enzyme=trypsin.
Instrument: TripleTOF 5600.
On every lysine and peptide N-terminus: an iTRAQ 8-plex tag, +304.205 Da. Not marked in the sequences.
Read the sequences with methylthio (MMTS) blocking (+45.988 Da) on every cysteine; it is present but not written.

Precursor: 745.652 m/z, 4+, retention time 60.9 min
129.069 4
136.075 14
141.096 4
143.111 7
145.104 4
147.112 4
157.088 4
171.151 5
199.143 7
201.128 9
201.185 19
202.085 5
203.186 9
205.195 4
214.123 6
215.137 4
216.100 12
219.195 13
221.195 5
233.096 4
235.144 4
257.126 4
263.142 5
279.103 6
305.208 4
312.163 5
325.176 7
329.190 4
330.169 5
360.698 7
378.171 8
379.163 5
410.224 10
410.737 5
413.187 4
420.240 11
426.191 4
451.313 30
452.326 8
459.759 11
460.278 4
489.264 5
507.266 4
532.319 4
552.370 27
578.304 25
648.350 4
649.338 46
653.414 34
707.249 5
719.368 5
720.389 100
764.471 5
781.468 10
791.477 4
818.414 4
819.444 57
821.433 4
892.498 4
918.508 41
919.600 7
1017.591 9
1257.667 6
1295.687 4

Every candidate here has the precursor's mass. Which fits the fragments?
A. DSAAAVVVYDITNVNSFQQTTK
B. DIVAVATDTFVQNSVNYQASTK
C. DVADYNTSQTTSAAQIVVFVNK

Result: A, DSAAAVVVYDITNVNSFQQTTK. Matched b and y fragment ions: 14 for A, 3 for B and 2 for C.

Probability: 99%
Explained peaks: 136.08: imm. Y | 199.14: internal VV | 215.14: internal IT | 305.21: whole tag | 420.24: b1 | 451.31: y1 | 489.26: b2-18 | 507.27: b2 | 552.37: y2 | 578.30: b3 | 649.34: b4 | 653.41: y3 | 720.39: b5 | 781.47: y4 | 819.44: b6 | 892.50: y5-17 | 918.51: b7 | 1017.59: b8 | 1257.67: y8 | 1295.69: b10